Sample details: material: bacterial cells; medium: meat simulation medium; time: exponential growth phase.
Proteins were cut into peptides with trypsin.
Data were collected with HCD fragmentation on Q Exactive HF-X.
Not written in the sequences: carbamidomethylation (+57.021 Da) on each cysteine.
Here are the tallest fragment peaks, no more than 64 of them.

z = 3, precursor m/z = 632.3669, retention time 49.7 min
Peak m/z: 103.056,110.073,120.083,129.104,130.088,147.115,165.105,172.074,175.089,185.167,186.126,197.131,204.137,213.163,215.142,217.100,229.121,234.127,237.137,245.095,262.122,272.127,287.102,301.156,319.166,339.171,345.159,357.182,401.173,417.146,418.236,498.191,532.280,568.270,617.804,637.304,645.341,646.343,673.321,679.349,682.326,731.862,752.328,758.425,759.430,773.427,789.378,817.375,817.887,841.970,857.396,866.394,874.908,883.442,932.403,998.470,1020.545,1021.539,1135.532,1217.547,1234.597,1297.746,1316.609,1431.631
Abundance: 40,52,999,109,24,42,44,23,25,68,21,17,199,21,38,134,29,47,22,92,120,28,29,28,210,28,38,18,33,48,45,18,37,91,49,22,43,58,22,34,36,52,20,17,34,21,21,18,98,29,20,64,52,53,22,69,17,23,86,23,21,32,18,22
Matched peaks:
ion	m/z
y7	773.427
y17++	841.970
b2	213.163
a2	185.167
Ranked matches:
1. VIDAAKPGISGIELDAVAR | uncertain